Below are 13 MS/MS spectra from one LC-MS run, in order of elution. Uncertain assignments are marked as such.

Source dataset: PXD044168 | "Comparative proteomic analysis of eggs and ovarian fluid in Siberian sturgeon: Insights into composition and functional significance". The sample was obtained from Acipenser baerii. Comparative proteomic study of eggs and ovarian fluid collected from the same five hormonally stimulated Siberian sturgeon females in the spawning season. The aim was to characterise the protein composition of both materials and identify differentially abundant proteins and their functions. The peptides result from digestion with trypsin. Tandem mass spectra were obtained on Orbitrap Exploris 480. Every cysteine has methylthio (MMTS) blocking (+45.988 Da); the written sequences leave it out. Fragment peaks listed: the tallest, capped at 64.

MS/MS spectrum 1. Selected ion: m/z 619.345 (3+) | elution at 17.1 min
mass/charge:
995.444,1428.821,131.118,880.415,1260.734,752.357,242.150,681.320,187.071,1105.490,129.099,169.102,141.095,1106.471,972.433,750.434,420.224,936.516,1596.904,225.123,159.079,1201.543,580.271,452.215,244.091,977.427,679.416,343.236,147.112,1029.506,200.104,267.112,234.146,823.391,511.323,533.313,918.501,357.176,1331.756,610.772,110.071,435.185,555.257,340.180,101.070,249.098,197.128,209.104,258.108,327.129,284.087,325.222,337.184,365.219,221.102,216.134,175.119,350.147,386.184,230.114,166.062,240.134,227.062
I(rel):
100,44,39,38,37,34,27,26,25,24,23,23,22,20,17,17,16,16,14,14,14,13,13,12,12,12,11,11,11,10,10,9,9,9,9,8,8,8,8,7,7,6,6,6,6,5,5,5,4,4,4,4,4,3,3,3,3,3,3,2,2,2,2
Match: GEAPAPAPVKGEAPAPAPVK with an M+2 precursor (confidence 0.99)
Bonds covered: 11 of 19
Labelled peaks: y1 147.112 | a2 159.079 | b2 187.071 | a3 230.114 | internal APA 240.134 | b3 258.108 | y3-H2O 325.222 | internal APAP 337.184 | y3 343.236 | internal PAPV 365.219 | y5 511.323 | y7 679.416 | y16++ 750.434 | b10 918.501 | y10 936.516 | y13 1260.734 | y14 1331.756 | y15 1428.821 | y17 1596.904

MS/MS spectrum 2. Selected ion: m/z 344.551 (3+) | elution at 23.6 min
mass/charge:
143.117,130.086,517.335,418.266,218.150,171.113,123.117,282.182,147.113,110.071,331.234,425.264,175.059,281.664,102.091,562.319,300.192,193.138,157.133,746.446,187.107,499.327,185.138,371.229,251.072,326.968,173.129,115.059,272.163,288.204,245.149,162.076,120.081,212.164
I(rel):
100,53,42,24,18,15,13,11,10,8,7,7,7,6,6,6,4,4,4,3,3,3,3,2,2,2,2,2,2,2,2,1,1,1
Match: GLLALHHLR with an M+2 precursor (confidence 0.70)
Labelled peaks: imm. H 110.071 | a2 143.117 | b2 171.113 | y4++ 281.664 | y2 288.204 | y3 425.264 | y4 562.319 | y6 746.446

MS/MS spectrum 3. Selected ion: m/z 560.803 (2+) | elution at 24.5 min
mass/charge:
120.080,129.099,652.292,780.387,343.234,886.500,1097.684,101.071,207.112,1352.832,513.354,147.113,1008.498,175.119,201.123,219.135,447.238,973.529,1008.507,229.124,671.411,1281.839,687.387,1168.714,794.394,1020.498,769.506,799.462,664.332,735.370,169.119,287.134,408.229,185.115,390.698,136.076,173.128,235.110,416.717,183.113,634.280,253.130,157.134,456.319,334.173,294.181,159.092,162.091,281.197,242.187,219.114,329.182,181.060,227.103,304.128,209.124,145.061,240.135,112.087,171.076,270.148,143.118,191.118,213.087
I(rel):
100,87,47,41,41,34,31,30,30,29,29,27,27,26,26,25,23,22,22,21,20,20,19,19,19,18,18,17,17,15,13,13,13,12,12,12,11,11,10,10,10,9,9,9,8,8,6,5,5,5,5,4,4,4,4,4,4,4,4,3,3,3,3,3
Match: FSSGASQLPVK (confidence 0.99)
Bonds covered: 7 of 10
Labelled peaks: imm. Q 101.071 | imm. F 120.080 | y1 147.113 | a2 207.112 | b2 235.110 | internal ASQ 287.134 | b3-H2O 304.128 | internal SQL 329.182 | y3 343.234 | y4 456.319 | y6 671.411 | y8 799.462 | y9 886.500 | y10 973.529

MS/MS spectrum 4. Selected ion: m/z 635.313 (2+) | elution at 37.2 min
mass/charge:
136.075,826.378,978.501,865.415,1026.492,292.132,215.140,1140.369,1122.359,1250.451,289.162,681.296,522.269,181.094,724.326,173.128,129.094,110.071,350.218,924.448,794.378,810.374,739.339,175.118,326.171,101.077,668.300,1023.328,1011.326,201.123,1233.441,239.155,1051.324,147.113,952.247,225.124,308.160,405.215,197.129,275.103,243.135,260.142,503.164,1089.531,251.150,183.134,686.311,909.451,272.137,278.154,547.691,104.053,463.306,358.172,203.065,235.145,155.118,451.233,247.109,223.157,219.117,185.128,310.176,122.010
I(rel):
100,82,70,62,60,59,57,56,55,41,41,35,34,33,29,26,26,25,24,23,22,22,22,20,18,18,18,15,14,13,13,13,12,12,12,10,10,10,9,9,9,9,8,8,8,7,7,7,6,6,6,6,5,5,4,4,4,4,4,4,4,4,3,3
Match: YQIAIYNDNR (confidence 0.99)
Bonds covered: 6 of 9
Labelled peaks: imm. Y 136.075 | y1 175.118 | y2-NH3 272.137 | b2-NH3 275.103 | y2 289.162 | b2 292.132 | b3 405.215 | y5 681.296 | y6 794.378 | y7 865.415 | y8 978.501 | y9-NH3 1089.531

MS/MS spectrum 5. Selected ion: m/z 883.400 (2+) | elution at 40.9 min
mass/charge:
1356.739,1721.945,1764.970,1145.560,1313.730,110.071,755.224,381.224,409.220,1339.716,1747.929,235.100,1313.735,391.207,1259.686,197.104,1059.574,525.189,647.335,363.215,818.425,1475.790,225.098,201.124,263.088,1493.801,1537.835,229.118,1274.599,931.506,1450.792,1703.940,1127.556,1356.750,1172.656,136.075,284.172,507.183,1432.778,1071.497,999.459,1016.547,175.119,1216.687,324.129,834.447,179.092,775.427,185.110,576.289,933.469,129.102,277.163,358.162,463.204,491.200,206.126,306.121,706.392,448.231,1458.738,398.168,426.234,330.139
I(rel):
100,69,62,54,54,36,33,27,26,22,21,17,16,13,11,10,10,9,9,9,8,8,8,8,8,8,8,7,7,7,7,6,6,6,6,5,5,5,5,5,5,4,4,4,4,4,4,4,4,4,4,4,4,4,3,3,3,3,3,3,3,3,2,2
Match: CIDLEPDNATTYVHK with an M+1 precursor (confidence 0.65)
Labelled peaks: imm. H 110.071 | y1-H2O 129.102 | imm. Y 136.075 | b2 263.088 | y2 284.172 | a4 463.204 | b4 491.200 | y10-H2O 1127.556 | y10 1145.560 | y11 1274.599

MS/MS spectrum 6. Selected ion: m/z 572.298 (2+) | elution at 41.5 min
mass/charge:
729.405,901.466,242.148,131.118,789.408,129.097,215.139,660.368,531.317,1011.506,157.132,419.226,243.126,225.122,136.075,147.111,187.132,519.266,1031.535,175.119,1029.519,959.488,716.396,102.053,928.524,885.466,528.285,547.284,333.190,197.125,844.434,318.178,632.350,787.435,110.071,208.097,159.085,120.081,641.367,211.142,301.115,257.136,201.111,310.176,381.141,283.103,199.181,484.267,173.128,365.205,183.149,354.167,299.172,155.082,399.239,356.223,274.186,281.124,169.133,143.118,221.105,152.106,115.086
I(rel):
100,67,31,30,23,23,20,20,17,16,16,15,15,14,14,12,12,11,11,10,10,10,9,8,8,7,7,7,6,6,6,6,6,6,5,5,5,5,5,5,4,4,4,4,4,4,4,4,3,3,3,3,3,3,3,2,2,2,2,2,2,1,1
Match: IQGDPLWSAR with an M+1 precursor (confidence 0.90)
Bonds covered: 8 of 9
Labelled peaks: y1 175.119 | internal PL-CO 183.149 | internal PL 211.142 | b2-NH3 225.122 | b2 242.148 | b3 299.172 | internal QGD 301.115 | y3 333.190 | y6++ 365.205 | y4 519.266 | y5 632.350 | y6 729.405 | y7 844.434 | y8 901.466 | y9-H2O 1011.506 | y9 1029.519

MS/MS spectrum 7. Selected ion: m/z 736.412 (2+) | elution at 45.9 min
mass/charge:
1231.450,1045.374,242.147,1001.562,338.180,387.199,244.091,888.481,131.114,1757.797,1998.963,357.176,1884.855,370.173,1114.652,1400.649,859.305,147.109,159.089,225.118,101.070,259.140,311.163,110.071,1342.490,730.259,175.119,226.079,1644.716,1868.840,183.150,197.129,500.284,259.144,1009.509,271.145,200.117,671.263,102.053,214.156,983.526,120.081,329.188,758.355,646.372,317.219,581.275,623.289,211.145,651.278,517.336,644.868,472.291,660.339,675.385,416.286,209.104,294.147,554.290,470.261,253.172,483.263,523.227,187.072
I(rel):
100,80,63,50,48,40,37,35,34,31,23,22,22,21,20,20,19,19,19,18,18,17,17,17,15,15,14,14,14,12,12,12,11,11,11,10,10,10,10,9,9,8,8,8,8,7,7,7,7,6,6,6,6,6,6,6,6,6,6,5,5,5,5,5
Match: ENLLLNQETVAVK with an M+1 precursor (confidence 0.99)
Bonds covered: 8 of 12
Labelled peaks: imm. Q 101.070 | b2-H2O 226.079 | b2 244.091 | y3 317.219 | a3 329.188 | b3 357.176 | y4 416.286 | b4 470.261 | y5 517.336 | y6 646.372 | y8 888.481 | y9 1001.562 | y10 1114.652

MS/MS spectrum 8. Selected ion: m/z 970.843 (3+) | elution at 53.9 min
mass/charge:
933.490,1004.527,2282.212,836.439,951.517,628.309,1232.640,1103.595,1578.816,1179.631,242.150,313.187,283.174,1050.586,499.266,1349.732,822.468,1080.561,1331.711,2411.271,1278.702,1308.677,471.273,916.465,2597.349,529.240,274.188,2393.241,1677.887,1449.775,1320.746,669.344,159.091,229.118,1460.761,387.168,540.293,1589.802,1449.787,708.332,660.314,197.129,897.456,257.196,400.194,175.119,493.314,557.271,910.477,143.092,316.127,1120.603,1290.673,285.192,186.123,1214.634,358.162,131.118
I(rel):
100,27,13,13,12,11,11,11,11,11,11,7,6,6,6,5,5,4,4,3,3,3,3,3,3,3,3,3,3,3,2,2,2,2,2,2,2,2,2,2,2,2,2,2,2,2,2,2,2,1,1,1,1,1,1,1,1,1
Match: AAVAWEPGKPLSIEEVEVAPPQAHEVR with an M+1 precursor (confidence 0.99)
Bonds covered: 16 of 26
Labelled peaks: imm. W 159.091 | y1 175.119 | internal GK 186.123 | internal EV 229.118 | b3 242.150 | y2 274.188 | a4 285.192 | b4 313.187 | internal WE 316.127 | internal EEV 358.162 | internal AWE 387.168 | a5 471.273 | internal PGKPL 493.314 | b5 499.266 | y4 540.293 | b6 628.309 | internal PPQAHE 660.314 | internal PLSIEE 669.344 | y7 836.439 | b9 910.477 | y8-NH3 916.465 | y8 933.490 | y9 1004.527 | y10 1103.595 | y11-H2O 1214.634 | y11 1232.640 | y12 1331.711 | b14 1449.775 | y13 1460.761 | b15 1578.816 | y14 1589.802 | b16 1677.887 | y21 2282.212 | y22-H2O 2393.241 | y22 2411.271 | y23 2597.349

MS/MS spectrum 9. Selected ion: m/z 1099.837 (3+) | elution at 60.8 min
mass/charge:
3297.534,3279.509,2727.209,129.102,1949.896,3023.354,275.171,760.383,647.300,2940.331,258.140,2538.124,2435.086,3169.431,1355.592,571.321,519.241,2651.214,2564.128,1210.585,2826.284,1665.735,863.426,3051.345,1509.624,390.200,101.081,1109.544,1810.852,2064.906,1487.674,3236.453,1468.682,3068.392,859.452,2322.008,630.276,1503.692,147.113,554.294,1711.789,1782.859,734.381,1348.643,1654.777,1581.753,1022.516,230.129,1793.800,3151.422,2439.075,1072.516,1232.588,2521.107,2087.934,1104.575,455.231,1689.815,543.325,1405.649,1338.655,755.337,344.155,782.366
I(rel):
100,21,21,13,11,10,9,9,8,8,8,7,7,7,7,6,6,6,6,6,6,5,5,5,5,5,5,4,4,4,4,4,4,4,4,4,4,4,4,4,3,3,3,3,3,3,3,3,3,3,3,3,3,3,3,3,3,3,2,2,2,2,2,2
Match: unassigned

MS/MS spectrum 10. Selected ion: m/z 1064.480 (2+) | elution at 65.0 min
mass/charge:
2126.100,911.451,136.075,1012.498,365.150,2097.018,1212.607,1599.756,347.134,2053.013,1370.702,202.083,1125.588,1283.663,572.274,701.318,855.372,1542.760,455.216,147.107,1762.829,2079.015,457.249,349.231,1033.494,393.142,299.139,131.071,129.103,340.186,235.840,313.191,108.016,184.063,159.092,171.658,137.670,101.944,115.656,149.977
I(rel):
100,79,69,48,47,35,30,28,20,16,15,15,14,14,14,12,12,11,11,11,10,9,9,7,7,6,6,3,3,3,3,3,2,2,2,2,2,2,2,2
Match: NSYYGGDSASITPLEDFYK with an M+1 precursor (confidence 0.99)
Bonds covered: 13 of 18
Labelled peaks: y1-H2O 129.103 | imm. Y 136.075 | b2 202.083 | internal PLE 340.186 | b3-H2O 347.134 | b3 365.150 | internal YGGD 393.142 | internal PLED 455.216 | y3 457.249 | y4 572.274 | y5 701.318 | y7 911.451 | y8 1012.498 | y9 1125.588 | y10 1212.607 | y11 1283.663 | y12 1370.702 | y14 1542.760 | y15 1599.756 | y16 1762.829

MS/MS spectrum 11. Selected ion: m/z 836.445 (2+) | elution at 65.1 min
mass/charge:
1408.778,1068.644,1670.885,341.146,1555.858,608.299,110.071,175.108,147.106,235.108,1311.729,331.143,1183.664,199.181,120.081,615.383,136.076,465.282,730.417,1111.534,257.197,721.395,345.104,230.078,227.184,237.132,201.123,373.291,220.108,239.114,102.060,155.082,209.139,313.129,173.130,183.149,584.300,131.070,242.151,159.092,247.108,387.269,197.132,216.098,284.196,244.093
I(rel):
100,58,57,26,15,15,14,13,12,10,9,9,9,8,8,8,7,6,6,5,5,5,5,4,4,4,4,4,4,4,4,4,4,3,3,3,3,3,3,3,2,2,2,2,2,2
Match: DFPGADPLKDVEVLR with an M+1 precursor (confidence 0.99)
Bonds covered: 8 of 14
Labelled peaks: imm. F 120.081 | internal PG 155.082 | a2 235.108 | internal GAD 244.093 | internal PGAD 341.146 | y3 387.269 | y5 615.383 | y6 730.417 | y9 1068.644 | y10 1183.664 | y12 1311.729 | y13 1408.778 | y14 1555.858 | p 1670.885

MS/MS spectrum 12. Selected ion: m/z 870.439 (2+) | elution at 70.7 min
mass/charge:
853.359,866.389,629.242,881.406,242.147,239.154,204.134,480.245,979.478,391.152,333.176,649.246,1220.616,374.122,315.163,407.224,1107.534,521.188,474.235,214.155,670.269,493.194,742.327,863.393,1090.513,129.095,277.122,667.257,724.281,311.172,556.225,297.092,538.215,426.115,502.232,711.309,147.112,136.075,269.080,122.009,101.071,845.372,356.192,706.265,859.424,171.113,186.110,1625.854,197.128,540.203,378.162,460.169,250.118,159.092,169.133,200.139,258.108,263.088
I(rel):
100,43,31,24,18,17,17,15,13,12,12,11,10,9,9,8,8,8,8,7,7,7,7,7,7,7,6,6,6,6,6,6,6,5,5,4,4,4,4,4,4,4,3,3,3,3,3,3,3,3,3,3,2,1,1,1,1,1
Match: LGANYLQIPVNCPYK with an M+1 precursor (confidence 0.99)
Bonds covered: 11 of 14
Labelled peaks: imm. Q 101.071 | imm. Y 136.075 | y1 147.112 | b2 171.113 | a3 214.155 | b3 242.147 | internal PVN 311.172 | b4 356.192 | y3 407.224 | internal PVNC 460.169 | b5-NH3 502.232 | y4-H2O 538.215 | y4 556.225 | y5 670.269 | y7 866.389 | y8 979.478 | y9-NH3 1090.513 | y9 1107.534 | y10 1220.616

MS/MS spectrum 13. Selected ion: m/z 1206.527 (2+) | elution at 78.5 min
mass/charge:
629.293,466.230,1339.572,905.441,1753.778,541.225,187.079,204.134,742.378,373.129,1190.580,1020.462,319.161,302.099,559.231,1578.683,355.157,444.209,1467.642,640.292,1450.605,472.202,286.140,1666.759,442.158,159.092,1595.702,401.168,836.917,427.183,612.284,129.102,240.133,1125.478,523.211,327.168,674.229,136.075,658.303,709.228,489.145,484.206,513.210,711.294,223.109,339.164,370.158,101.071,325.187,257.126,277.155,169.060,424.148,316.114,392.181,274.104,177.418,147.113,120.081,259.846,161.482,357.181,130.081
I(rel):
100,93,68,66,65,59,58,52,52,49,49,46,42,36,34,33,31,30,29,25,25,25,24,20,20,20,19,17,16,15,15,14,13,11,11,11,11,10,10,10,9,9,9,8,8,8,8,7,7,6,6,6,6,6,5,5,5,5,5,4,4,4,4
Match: ADEGVSVSAQQCGLDYLYFDGK with an M+1 precursor (confidence 0.99)
Bonds covered: 16 of 21
Labelled peaks: imm. Q 101.071 | imm. F 120.081 | y1-H2O 129.102 | imm. Y 136.075 | y1 147.113 | b2-H2O 169.060 | y2 204.134 | internal QQ 257.126 | internal YL 277.155 | internal EGV 286.140 | internal DEG 302.099 | b3 316.114 | y3 319.161 | internal LDY 392.181 | internal DEGV 401.168 | a5 444.209 | y4 466.230 | b5 472.202 | b6-H2O 541.225 | b6 559.231 | y5 629.293 | b7-H2O 640.292 | b7 658.303 | y6 742.378 | y7 905.441 | y8 1020.462 | y10 1190.580 | y11 1339.572 | y12-NH3 1450.605 | y12 1467.642 | y13-NH3 1578.683 | y13 1595.702 | y15 1753.778